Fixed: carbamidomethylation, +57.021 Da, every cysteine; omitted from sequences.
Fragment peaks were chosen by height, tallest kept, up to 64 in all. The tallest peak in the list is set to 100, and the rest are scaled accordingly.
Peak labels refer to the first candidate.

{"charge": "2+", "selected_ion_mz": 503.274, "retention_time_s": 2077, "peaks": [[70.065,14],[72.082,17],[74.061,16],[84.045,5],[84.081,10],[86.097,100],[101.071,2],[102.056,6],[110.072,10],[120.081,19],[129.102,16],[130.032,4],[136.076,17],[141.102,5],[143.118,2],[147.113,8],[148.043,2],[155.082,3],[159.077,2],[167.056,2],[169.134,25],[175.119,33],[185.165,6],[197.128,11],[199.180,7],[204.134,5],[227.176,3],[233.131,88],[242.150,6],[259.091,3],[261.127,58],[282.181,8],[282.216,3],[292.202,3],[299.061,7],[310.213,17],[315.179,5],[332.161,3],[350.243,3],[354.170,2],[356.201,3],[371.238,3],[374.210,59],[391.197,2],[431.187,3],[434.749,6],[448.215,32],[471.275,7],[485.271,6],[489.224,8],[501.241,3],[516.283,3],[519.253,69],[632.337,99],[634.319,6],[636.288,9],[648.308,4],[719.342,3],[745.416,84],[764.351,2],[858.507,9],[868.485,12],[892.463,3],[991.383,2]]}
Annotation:
y1	175.119
y3	391.197
y4	448.215
y5	519.253
y6	632.337
y7	745.416
y8	858.507
b2	261.127
b3	374.210
y4-NH3	431.187
y5-H2O	501.241
b2-CH4SO	197.128
b3-CH4SO	310.213
b3-H2O	356.201
a2	233.131
parent-CH4SO 2+	471.275
internal-GT	159.077
internal-LL-CO	199.180
internal-LL	227.176
internal-LAG	242.150
imm. T	74.061
imm. L/I	86.097
First choice: M[Oxidation]LLLAGTDR
How sure: confident
Modifications: oxidation on M1
Backbone bonds with an ion: 7 of 8
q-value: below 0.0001
Organism: Sordaria macrospora
Precursor neutral mass: 1004.533 Da
Order not shown by the fragments: T7-D8

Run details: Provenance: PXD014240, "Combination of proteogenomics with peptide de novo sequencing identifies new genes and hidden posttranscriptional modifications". Taxonomy: Sordaria macrospora. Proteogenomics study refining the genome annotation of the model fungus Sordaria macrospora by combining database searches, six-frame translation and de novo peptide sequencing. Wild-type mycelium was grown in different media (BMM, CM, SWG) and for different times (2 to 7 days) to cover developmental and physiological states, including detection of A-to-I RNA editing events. Recorded for this sample: strain: R19027 (wild type); genotype: wild type; genome: PRJNA391581; material: mycelium; time: 7 days; medium: BMM liquid medium; method: trypsin digestion, pH 8. Proteins were proteolysed with trypsin.